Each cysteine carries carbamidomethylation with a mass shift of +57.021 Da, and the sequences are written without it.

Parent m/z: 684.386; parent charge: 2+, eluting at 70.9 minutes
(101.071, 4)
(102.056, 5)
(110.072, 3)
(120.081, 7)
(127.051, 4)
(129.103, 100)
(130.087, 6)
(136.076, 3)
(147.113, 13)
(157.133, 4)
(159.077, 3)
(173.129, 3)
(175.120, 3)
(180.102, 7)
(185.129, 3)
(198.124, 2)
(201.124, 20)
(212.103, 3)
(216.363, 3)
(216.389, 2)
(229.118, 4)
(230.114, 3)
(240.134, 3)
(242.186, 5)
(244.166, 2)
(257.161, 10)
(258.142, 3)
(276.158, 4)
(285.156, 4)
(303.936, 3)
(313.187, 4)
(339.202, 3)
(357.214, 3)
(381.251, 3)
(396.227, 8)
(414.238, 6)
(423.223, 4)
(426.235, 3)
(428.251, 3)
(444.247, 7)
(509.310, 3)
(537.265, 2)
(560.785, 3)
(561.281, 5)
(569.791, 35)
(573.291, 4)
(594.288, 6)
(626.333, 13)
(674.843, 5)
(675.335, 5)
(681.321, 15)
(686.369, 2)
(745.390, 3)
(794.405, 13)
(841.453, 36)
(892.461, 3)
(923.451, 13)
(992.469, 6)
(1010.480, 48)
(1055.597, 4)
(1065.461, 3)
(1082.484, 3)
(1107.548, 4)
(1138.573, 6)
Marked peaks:
immonium Q 101.071
immonium E 102.056
a2 157.133
y1 175.120
b2 185.129
b3 313.187
b4-18 396.227
b4 414.238
b5-18 509.310
y7 841.453
y9 1055.597
Likeliest peptide: AIQTLPEALQQR, probable, 90%
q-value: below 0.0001
Source protein: Carbohydrate sulfotransferase 4 (Chst4, Q9R1I1)
Taxon: Mus musculus
Order not fixed by the main ion series: A1-I2, P6-Q11
Further peaks fit a co-eluting peptide: DLKSELSGNFEK (2+, m/z 683.85): y1 147.113, b2 229.118, y2 276.158, b3 357.214, y3 423.223, b4 444.247, y4 537.265, b5 573.291, y5 594.288, y6 681.321, y7 794.405, y8 923.451, y9 1010.480, y10 1138.573

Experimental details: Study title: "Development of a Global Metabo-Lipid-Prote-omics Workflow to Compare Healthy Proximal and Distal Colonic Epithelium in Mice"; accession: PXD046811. organism=Mus musculus. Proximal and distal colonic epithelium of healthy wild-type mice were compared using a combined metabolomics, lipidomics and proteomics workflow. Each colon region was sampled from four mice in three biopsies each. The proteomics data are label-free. Sample details: genotype: wild type; health: healthy. Protease used: trypsin. Note that the data were acquired on Q Exactive HF-X with HCD fragmentation.